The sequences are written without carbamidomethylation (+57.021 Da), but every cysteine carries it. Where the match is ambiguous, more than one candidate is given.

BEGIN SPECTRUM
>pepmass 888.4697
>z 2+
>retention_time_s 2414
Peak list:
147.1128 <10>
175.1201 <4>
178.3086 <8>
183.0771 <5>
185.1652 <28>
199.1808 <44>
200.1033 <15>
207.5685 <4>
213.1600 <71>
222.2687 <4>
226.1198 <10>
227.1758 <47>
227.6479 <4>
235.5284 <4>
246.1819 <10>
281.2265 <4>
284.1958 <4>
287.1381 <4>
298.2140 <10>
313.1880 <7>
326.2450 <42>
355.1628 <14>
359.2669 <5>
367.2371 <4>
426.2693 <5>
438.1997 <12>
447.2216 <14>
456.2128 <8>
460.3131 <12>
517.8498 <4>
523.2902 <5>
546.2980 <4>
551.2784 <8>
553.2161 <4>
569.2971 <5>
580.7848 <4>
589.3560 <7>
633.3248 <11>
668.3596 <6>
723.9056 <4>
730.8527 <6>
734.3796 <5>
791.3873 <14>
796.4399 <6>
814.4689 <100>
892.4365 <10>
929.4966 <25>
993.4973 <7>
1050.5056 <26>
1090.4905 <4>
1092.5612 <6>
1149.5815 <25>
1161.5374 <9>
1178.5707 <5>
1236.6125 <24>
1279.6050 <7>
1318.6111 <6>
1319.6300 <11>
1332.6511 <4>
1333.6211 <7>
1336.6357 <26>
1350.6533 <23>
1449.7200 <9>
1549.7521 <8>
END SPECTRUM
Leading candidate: ILAQNSGYDPQETIVK, probability 99%
PTMs: none | Molecular formula: C78H126N20O27 | Cleavages seen: 13 of 15 | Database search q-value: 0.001 | Order taken from the database: P10-Q11
Fragment assignments: 147.1128 y1, 246.1819 y2, 359.2669 y3, 460.3131 y4, 589.3560 y5, 814.4689 y7, 929.4966 y8, 1092.5612 y9, 1149.5815 y10, 1236.6125 y11, 1350.6533 y12, 1549.7521 y14, 227.1758 b2, 298.2140 b3, 426.2693 b4, 1332.6511 y12-H2O, 1333.6211 y12-NH3, 730.8527 y13-H2O^2+, 523.2902 b5-NH3, 199.1808 a2, 200.1033 AQ internal, 226.1198 PQ internal, 313.1880 LAQ internal, 355.1628 PQE internal, 456.2128 PQET internal, 569.2971 PQETI internal, 668.3596 PQETIV internal
Looks chimeric with: IVLIGTQGTTGTSVNDAK [z=2] - 213.1600 b2, 326.2450 b3, 447.2216 y4, 633.3248 y6, 791.3873 y8, 892.4365 y9, 1050.5056 y11, 1178.5707 y12, 1336.6357 y14, 1449.7200 y15

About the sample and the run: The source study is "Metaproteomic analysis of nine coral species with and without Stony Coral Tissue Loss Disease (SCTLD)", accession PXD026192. Experimental condition: organism: Colpophyllia natans; material: coral nubbin (tissue with skeleton). The enzyme used for digestion was trypsin. The spectra were recorded on Orbitrap Fusion Lumos.